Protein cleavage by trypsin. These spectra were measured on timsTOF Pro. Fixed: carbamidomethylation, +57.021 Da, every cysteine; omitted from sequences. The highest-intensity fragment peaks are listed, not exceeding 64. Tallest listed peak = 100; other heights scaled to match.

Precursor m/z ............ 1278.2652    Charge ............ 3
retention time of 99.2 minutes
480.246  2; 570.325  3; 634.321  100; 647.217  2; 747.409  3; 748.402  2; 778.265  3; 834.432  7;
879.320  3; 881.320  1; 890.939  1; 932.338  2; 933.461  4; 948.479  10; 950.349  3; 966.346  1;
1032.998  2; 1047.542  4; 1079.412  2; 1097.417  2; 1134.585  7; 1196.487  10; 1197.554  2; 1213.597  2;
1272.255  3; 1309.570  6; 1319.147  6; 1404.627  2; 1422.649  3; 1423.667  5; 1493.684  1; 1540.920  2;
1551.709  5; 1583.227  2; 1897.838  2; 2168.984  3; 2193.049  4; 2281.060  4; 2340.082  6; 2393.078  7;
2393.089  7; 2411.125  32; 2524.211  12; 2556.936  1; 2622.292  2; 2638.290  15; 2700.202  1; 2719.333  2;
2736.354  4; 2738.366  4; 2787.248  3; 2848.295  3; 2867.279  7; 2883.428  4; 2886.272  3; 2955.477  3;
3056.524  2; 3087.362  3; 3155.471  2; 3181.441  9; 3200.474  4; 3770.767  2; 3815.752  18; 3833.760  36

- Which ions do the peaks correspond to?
  634.321: y6 | 2411.125: y22 | 2524.211: y23 | 948.479: y9 | 1196.487: b12 | 3181.441: b30-18 | 2867.279: b27-18 | 834.432: y8 | 1134.585: y11 | 2393.089: y22-18 | 1319.147: y24^2+ | 2340.082: y21 | 1309.570: b13 | 1551.709: y14 | 2193.049: y20 | 1047.542: y10 | 2883.428: y26 | 2736.354: y25 | 1272.255: prec-18^3+ | 747.409: y7 | 2168.984: b21 | 879.320: b9 | 950.349: b10 | 1422.649: b14 | 570.325: y6-64 | 778.265: b8 | 647.217: b7 | 1097.417: b11 | 1079.412: b11-18 | 932.338: b10-18 | 2719.333: y25-17 | 1197.554: y22-17^2+ | 1404.627: b14-18 | 1897.838: b18 | 1032.998: y19^2+ | 480.246: y4 | 1493.684: b15

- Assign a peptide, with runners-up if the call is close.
  1) GSDNDASMTAFVLIAM(ox)QEASLLCEQSVNSLPGSM(ox)VK	almost certain

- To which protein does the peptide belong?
  Complement C3 (LOC106595495, A0A1S3QRL5, Salmo salar), residues 1137 to 1172 (not unique: other genes encoding it, 2).

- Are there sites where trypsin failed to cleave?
  There are none.